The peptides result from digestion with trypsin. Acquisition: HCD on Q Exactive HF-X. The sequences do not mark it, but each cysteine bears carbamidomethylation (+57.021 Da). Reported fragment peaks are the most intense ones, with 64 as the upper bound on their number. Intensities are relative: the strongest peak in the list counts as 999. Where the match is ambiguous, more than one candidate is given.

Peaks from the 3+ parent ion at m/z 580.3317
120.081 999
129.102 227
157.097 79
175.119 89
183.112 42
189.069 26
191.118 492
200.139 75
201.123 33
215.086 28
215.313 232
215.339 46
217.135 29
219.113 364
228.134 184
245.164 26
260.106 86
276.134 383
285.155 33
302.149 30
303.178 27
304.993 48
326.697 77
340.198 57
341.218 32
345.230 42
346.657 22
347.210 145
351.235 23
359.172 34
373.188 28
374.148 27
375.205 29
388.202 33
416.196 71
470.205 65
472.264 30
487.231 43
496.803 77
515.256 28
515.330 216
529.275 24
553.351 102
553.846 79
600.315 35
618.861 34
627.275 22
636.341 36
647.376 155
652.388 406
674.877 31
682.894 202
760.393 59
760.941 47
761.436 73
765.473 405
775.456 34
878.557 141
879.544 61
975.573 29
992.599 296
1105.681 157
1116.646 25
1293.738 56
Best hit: FAGVAGMINILHGLGLR (prob. 99%)
Mods: none
Monoisotopic mass: 1737.9712 Da
Precursor mass error: +1.2 ppm
Bonds covered: 12 of 16
Observed mass: 1737.973 Da
Peak labels:
120.081: immonium F
129.102: internal GV-CO
157.097: internal GV
175.119: y1+
189.069: internal GM
191.118: a2+
200.139: internal IN-CO
219.113: b2+
228.134: internal IN
260.106: internal AGM
276.134: b3+
285.155: internal GVAG
326.697: y6++
341.218: internal INI
347.210: a4+
359.172: internal MIN
373.188: internal AGMI
375.205: b4+
416.196: internal GMIN
496.803: y9++
515.330: y5+
618.861: y11++
647.376: y12++
652.388: y6+
682.894: y13++
760.941: y15++
761.436: y15++ isotope
765.473: y7+
878.557: y8+
975.573: y9-NH3+
992.599: y9+
1105.681: y10+
1293.738: y12+